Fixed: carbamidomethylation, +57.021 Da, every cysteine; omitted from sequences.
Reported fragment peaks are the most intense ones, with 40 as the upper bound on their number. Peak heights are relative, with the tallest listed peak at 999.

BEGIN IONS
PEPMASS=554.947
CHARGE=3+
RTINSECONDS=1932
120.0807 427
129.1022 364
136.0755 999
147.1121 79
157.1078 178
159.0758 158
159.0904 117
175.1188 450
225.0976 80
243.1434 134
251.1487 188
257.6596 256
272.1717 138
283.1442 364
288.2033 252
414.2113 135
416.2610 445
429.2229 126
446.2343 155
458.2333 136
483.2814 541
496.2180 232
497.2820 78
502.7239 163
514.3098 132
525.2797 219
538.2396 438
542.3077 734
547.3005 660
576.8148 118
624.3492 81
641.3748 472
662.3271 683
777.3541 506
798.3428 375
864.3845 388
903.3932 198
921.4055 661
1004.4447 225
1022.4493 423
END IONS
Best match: KNWIVTGSDDMQIR
Confidence: almost certain
Chemical formula: C71H115N21O23S; Theoretical neutral mass: 1661.8195 Da; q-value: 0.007; Measured neutral mass: 1661.819 Da; Order not shown by the fragments: K1-N2
Peak assignments: {"y_1": 175.1188, "y_2": 288.2033, "y_3": 416.2610, "y_4": 547.3005, "y_5": 662.3271, "y_6": 777.3541, "y_7": 864.3845, "y_8": 921.4055, "y_9": 1022.4493, "b_2": 243.1434, "b_3": 429.2229, "b_4": 542.3077, "b_5": 641.3748, "y_1-H2O": 157.1078, "y_8-H2O": 903.3932, "y_9-H2O": 1004.4447, "y_9-H2O++": 502.7239, "b_4-NH3": 525.2797, "b_5-NH3": 624.3492, "a_4": 514.3098, "TG internal": 159.0758, "NWI internal": 414.2113, "Imm-W": 159.0904}

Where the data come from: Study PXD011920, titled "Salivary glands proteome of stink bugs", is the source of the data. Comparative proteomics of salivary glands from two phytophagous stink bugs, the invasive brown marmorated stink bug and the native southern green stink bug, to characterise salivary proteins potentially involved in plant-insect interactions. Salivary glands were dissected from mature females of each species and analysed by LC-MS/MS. Conditions of this sample: material: salivary glands (mature females); extract: soluble protein, trypsin digest. Cleaved with trypsin. Tandem mass spectra were obtained on Q Exactive Plus.